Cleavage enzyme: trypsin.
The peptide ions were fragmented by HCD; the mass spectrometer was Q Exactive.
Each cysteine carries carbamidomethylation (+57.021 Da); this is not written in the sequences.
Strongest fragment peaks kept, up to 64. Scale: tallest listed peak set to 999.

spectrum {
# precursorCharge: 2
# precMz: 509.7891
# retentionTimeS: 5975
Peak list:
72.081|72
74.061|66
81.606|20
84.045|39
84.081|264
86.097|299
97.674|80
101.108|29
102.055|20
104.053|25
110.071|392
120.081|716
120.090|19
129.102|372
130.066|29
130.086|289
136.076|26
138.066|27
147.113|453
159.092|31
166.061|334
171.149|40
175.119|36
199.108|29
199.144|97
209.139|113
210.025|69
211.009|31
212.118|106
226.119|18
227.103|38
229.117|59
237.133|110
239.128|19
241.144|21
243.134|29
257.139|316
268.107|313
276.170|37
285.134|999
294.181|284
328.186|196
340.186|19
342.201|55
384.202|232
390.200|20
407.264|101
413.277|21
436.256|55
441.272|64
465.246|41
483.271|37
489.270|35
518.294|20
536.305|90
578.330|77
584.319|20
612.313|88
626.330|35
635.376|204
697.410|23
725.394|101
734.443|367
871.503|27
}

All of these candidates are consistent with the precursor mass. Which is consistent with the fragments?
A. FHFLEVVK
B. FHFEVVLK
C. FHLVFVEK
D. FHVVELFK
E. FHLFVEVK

Choice D, FHVVELFK. The counts of b and y ions that match are 5 for A, 5 for B, 5 for C, 13 for D and 5 for E.

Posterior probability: 0.99
What each peak is: 72.08 -> Imm-V, 84.05 -> Imm-E-H2O, 84.08 -> Imm-K-NH3, 86.10 -> Imm-L/I, 101.11 -> Imm-K, 102.06 -> Imm-E, 110.07 -> Imm-H, 120.08 -> Imm-F, 129.10 -> y1-H2O, 130.09 -> y1-NH3, 147.11 -> y1, 171.15 -> internal VV-CO, 199.14 -> internal VV, 209.14 -> internal HV-CO, 229.12 -> internal VE, 237.13 -> internal HV, 243.13 -> internal EL, 257.14 -> a2, 276.17 -> y2-H2O, 285.13 -> b2, 294.18 -> y2, 328.19 -> internal VVE, 342.20 -> internal VEL, 384.20 -> b3, 390.20 -> internal ELF, 407.26 -> y3, 436.26 -> y7++, 441.27 -> internal VVEL, 465.25 -> internal HVVE, 483.27 -> b4, 489.27 -> internal VELF, 518.29 -> y4-H2O, 536.31 -> y4, 584.32 -> a5, 612.31 -> b5, 635.38 -> y5, 725.39 -> b6, 734.44 -> y6, 871.50 -> y7